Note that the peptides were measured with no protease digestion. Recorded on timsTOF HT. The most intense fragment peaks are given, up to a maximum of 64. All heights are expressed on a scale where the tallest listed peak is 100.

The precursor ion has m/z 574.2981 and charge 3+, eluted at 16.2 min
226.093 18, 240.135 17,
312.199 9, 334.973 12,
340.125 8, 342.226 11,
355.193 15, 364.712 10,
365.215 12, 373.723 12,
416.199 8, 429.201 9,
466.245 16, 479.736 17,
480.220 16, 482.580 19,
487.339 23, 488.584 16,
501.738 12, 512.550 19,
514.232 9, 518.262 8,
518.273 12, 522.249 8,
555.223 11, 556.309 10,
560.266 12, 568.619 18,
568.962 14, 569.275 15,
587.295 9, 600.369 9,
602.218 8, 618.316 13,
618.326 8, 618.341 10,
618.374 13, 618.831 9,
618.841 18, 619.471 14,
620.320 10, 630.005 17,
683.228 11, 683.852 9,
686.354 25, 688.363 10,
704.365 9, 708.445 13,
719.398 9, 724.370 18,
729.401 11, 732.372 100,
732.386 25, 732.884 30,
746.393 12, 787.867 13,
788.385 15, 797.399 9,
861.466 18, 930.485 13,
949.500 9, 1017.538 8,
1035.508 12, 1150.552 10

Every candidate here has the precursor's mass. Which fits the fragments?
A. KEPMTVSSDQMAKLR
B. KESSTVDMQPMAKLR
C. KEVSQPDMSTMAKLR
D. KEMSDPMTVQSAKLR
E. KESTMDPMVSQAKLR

A, sequence KEPMTVSSDQMAKLR. Matched b and y ions: 12 for A, 3 for B, 4 for C, 2 for D and 2 for E.

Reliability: 0.99
Identified fragments:
m/z 487.339: y4
m/z 618.374: y5
m/z 373.723: y6(2+)
m/z 861.466: y7
m/z 1035.508: y9
m/z 518.262: y9(2+)
m/z 618.326: y11(2+)
m/z 683.852: y12(2+)
m/z 732.372: y13(2+)
m/z 488.584: y13(3+)
m/z 355.193: b3
m/z 587.295: b5
m/z 686.354: b6
m/z 729.401: y6-NH3
m/z 365.215: y6-NH3(2+)
m/z 930.485: y8-H2O
m/z 466.245: y8-NH3(2+)
m/z 788.385: y14-NH3(2+)
m/z 240.135: b2-H2O
m/z 569.275: b5-H2O
m/z 568.619: parent-NH3(3+)
m/z 618.831: y11(2+) iso1